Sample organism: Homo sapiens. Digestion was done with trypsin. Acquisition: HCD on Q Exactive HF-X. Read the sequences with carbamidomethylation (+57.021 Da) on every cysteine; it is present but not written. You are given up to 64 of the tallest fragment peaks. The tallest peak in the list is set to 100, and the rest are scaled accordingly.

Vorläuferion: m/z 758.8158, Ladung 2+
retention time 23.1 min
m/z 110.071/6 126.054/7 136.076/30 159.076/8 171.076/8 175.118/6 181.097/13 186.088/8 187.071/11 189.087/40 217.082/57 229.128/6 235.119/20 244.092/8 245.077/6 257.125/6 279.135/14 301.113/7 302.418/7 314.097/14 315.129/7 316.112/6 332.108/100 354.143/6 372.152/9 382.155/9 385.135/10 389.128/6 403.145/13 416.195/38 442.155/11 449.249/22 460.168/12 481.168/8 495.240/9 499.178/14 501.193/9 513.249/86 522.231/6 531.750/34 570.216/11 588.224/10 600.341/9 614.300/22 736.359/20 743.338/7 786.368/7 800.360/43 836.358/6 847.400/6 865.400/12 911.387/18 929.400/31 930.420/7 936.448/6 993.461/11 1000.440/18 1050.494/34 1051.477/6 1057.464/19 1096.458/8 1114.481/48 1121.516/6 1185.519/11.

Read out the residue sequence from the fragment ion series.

A precursor at m/z 758.8158 with charge 2+ means a neutral mass of 1515.617 Da.

y ions read from the C-terminal end; the starting point is water plus a proton (19.018):
y2 279.135: +260.117 = perhaps L/I + M(+15.99), or P + Y (order unknown)
y3 416.195: +137.060 = H
y4 513.249: +97.054 = P
y5 614.300: +101.051 = T
y6 743.338: +129.038 = E
y7 800.360: +57.022 = G
y8 929.400: +129.040 = E
y9 1000.440: +71.040 = A
y10 1057.464: +57.024 = G
y11 1114.481: +57.017 = G
y12 1185.519: +71.038 = A
Spacing between the final y ion and MH+: 331.11 = a gap that this step does not resolve

Reading the b ions from the N-terminus, with a proton (1.007) as the start:
b2 217.082: +216.075 = perhaps D + T, or E + S (order unknown)
b3 332.108: +115.026 = D
b4 403.145: +71.037 = A
b5 460.168: +57.023 = G
b 588.224: +128.056 = perhaps Q, or A + G (order unknown)

Sequence with mass gaps: <gap 216.075>DAGGAEGETPH<gap 260.117>.

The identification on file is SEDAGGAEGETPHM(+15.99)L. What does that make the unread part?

- SE: calculated 216.075, observed 216.075
- M(+15.99)L: calculated 260.119, observed 260.117
Its calculated mass is 1515.615 Da, and the precursor gives 1515.617.

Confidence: 0.99
Peak labels: 279.14 -> y2; 416.20 -> y3; 513.25 -> y4; 614.30 -> y5; 743.34 -> y6; 800.36 -> y7; 929.40 -> y8; 1000.44 -> y9; 1057.46 -> y10; 1114.48 -> y11; 1185.52 -> y12; 217.08 -> b2; 332.11 -> b3; 403.15 -> b4; 460.17 -> b5; 588.22 -> b7; 449.25 -> y4-CH4SO; 495.24 -> y4-H2O; 736.36 -> y7-CH4SO; 865.40 -> y8-CH4SO; 911.39 -> y8-H2O; 993.46 -> y10-CH4SO; 1121.52 -> y12-CH4SO; 314.10 -> b3-H2O; 385.14 -> b4-H2O; 442.16 -> b5-H2O; 499.18 -> b6-H2O; 570.22 -> b7-H2O; 189.09 -> a2; 159.08 -> internal DA-CO; 186.09 -> internal AGG; 187.07 -> internal DA; 235.12 -> internal PH; 244.09 -> internal DAG; 245.08 -> internal ED; 257.13 -> internal AGGA; 301.11 -> internal DAGG; 315.13 -> internal GGAE; 316.11 -> internal EDA; 382.16 -> internal PHM(+15.99); 110.07 -> immonium H